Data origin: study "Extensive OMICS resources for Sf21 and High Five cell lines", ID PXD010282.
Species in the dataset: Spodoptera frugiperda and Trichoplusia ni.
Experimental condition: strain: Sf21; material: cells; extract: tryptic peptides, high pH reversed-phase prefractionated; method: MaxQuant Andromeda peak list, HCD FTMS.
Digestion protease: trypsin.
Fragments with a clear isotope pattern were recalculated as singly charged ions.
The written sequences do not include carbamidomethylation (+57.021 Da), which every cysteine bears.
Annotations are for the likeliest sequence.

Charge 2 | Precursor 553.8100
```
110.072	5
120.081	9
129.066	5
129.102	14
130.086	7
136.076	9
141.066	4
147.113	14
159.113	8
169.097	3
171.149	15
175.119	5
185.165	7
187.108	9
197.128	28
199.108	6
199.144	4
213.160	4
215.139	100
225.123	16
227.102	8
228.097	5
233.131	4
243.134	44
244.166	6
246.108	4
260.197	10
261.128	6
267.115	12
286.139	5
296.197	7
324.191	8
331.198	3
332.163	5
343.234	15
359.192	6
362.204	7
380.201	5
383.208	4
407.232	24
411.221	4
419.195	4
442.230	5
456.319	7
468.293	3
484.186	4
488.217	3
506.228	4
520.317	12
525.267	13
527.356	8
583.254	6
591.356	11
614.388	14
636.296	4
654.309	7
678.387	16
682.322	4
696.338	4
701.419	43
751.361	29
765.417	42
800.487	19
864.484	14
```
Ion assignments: 147.113 [y1] | 260.197 [y2] | 407.232 [y3] | 520.317 [y4] | 591.356 [y5] | 678.387 [y6] | 765.417 [y7] | 383.208 [y7^2] | 864.484 [y8] | 243.134 [b2] | 129.102 [y1-H2O] | 130.086 [y1-NH3] | 343.234 [y3-CH4SO] | 456.319 [y4-CH4SO] | 527.356 [y5-CH4SO] | 614.388 [y6-CH4SO] | 701.419 [y7-CH4SO] | 800.487 [y8-CH4SO] | 225.123 [b2-H2O] | 324.191 [b3-H2O] | 411.221 [b4-H2O] | 215.139 [a2] | 159.113 [internal-VS-CO] | 169.097 [internal-VS-H2O] | 185.165 [internal-LV-CO] | 187.108 [internal-VS] | 213.160 [internal-LV] | 228.097 [internal-SSA-H2O] | 233.131 [internal-IM(ox)-CO] | 246.108 [internal-SSA] | 261.128 [internal-IM(ox)] | 332.163 [internal-AIM(ox)] | 359.192 [internal-SSAI] | 419.195 [internal-SAIM(ox)]
Rank 1: ELVSSAIM(ox)LK
Probability correct: 99%
Chemical formula: C48H87N11O16S
Calculated mass: 1105.6053 Da
Bond coverage: 8 of 9
Protein: S-methyl-5'-thioadenosine phosphorylase (LOC118269290, A0A9R0DW69)
Residues: 464-473